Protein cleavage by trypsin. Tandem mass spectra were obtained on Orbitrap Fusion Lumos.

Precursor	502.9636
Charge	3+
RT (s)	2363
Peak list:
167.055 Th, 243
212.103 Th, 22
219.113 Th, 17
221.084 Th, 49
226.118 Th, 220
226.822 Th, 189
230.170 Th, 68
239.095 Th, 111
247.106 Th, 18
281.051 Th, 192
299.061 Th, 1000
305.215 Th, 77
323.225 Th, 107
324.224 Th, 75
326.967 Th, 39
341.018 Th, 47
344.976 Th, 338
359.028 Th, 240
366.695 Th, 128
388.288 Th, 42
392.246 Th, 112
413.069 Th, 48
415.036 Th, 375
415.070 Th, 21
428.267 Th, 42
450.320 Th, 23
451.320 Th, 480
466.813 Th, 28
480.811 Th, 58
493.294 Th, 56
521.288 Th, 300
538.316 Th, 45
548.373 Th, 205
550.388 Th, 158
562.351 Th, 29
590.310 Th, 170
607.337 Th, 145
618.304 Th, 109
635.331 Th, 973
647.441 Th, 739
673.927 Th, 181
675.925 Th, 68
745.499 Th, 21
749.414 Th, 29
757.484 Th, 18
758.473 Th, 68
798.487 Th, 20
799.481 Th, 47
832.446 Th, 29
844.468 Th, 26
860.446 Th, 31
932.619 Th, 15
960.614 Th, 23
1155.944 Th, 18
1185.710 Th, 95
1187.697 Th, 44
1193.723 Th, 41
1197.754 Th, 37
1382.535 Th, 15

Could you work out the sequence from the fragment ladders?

For the precursor at m/z 502.9636 in charge state 3+, the neutral mass is 1505.869 Da.

y series from the C-terminal end, starting value H2O + H+ (19.018):
y1 451.320: +432.302 = K(+304.21)
y2 550.388: +99.068 = V
y3 647.441: +97.053 = P
Delta (MH+ - last y): 859.44 = a gap that this step does not resolve

b ladder, starting at 1.007 for a proton, read from the N-terminus:
b1 392.246: +391.239 = S with the terminal +304.21
b2 521.288: +129.042 = E
b3 635.331: +114.043 = N
b5 860.446: +225.115 = a gap that fits P + Q (order open)
From the final b ion to the whole peptide (MH+ minus water): 628.42 = a gap that this step does not resolve

These singly charged ions give only part of the sequence: (+304.21)-SEN<gap 225.115>PVK(+304.21).

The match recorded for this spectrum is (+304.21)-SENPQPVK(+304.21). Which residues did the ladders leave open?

225.115: PQ, 225.111 by calculation
Total: 1505.870 Da calculated, 1505.869 Da from the precursor.

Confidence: confident
Annotated peaks:
635.331,b(3)
647.441,y(3)
451.320,y(1)
521.288,b(2)
226.118,int(PQ)
550.388,y(2)
607.337,a(3)
392.246,b(1)
618.304,b(3)-NH3
305.215,cleaved tag
324.224,y(3)(2+)
758.473,y(4)-NH3
493.294,a(2)
428.267,y(5)-NH3(2+)
860.446,b(5)
832.446,a(5)
212.103,int(NP)
757.484,y(4)-H2O